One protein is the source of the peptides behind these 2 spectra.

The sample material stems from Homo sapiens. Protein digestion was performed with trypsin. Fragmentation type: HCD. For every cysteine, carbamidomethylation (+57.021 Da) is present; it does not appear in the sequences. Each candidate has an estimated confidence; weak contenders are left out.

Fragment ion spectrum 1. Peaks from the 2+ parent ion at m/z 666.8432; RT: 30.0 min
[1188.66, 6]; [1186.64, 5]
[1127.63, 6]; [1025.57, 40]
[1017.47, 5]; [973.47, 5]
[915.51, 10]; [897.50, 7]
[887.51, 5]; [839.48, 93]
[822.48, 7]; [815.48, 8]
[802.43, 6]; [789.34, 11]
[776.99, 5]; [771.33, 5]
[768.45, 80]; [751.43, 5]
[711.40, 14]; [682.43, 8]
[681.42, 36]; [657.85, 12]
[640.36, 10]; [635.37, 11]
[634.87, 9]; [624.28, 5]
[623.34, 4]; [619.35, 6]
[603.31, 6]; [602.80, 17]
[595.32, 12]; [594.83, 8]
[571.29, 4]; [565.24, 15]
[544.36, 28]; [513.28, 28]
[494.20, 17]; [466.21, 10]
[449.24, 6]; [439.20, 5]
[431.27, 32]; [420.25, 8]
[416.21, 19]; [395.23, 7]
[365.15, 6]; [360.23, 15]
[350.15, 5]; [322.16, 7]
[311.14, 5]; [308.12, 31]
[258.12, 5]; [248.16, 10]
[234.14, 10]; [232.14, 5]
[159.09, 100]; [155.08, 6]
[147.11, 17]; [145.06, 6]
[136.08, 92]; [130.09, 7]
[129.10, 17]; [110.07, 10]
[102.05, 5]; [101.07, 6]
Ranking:
1) SGYWASHLAGRK, very high, 99%
Identified fragments: immonium H = 110.07 | y1-H2O = 129.10 | y1-NH3 = 130.09 | immonium Y = 136.08 | b2 = 145.06 | y1 = 147.11 | immonium W = 159.09 | internal-WA = 258.12 | b3 = 308.12 | internal-YW-CO = 322.16 | internal-YW = 350.15 | y3 = 360.23 | y8++ = 420.25 | y4 = 431.27 | a4 = 466.21 | b4 = 494.20 | y9++ = 513.28 | y5 = 544.36 | b5 = 565.24 | y6 = 681.42 | y7 = 768.45 | b7-H2O = 771.33 | y8 = 839.48 | y9 = 1025.57

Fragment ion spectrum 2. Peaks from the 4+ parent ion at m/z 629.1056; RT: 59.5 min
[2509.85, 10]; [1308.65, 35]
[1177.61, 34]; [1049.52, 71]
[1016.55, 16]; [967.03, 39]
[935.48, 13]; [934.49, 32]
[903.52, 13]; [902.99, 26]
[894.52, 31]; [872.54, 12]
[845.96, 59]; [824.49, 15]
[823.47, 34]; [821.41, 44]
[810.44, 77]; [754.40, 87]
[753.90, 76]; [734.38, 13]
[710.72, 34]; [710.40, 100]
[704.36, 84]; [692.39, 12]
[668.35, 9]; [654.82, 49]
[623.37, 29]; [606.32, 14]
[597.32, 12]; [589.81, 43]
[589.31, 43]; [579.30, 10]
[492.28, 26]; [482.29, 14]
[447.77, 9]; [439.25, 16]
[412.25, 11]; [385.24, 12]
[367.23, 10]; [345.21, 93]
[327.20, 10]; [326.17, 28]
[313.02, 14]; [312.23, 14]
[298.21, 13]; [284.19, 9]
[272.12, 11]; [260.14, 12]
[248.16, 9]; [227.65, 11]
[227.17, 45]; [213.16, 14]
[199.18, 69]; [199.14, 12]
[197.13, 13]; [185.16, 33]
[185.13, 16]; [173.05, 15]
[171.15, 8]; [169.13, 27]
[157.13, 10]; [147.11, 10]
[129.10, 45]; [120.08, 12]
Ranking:
1) ILASPVELALVVMKDLSQNFPTK, very high, 99%
Identified fragments: immonium F = 120.08 | y1-H2O = 129.10 | y1 = 147.11 | internal-LA-CO = 157.13 | internal-PV-CO = 169.13 | internal-VV-CO = 171.15 | internal-LA = 185.13 | internal-LV-CO = 185.16 | internal-PV = 197.13 | internal-VV = 199.14 | a2 = 199.18 | internal-LV = 213.16 | b2 = 227.17 | y2 = 248.16 | internal-MK = 260.14 | b3 = 298.21 | internal-LVV = 312.23 | internal-PVE = 326.17 | y3-H2O = 327.20 | y3 = 345.21 | b4-H2O = 367.23 | b4 = 385.24 | internal-PVEL = 439.25 | b5 = 482.29 | y4 = 492.28 | y10++ = 589.31 | y10++ iso1 = 589.81 | y5 = 606.32 | internal-PVELAL = 623.37 | y11++ = 654.82 | b7-H2O = 692.39 | y12++ = 704.36 | b7 = 710.40 | y6 = 734.38 | y13++ = 753.90 | y13++ iso1 = 754.40 | y14++ = 810.44 | y7 = 821.41 | b8 = 823.47 | y15++ = 845.96 | b9 = 894.52 | y8 = 934.49 | y17++ = 967.03 | y18++ = 1016.55 | y9 = 1049.52 | y10 = 1177.61 | y11 = 1308.65

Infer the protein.
UDP-glucose:glycoprotein glucosyltransferase 1 (UGGT1, Q9NYU2).